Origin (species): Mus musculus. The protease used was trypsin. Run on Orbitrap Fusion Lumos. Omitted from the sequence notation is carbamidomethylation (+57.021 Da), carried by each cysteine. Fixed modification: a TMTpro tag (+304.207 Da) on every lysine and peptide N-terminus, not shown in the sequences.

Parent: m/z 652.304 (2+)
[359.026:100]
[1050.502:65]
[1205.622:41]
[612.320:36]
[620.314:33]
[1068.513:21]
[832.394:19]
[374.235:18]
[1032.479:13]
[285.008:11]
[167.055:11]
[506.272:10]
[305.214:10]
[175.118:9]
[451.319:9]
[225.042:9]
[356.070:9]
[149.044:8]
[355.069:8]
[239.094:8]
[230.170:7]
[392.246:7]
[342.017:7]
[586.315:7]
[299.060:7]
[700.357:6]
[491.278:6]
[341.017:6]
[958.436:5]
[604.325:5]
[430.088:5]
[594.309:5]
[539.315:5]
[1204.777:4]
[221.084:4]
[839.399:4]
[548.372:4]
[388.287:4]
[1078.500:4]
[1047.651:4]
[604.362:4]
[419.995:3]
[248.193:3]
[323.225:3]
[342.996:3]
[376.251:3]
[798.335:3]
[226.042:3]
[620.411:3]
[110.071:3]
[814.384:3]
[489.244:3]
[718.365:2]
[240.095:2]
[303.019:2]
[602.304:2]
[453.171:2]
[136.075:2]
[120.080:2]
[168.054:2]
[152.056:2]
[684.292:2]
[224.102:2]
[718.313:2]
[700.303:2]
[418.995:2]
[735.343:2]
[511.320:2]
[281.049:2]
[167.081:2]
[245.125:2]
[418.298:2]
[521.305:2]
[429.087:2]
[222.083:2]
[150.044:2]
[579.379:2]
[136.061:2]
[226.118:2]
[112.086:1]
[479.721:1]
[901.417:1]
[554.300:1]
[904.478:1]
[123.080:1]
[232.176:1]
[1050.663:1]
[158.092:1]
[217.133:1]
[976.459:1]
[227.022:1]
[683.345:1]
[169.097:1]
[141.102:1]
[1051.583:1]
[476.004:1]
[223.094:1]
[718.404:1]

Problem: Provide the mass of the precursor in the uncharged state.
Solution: It is 1302.593 Da, since (m/z − 1.00728) × 2 gives that value.

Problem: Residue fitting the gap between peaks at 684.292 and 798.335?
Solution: Difference 114.043, in line with asparagine (N) (residue mass 114.043).

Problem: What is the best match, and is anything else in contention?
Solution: S(ph)PDNPFSR [99%]

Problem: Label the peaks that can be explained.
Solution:
y1: 175.118
y4: 506.272
y5: 620.314
y6: 735.343
y7: 832.394
b3: 684.292
b4: 798.335
y1-NH3: 158.092
y2-NH3: 245.125
y4-NH3: 489.244
y5-H2O: 602.304
y6-NH3: 718.313
y7-H2O: 814.384
b3-H3PO4: 586.315
b4-H3PO4: 700.357
imm(R-NH3): 112.086
imm(F): 120.080
intact tag: 305.214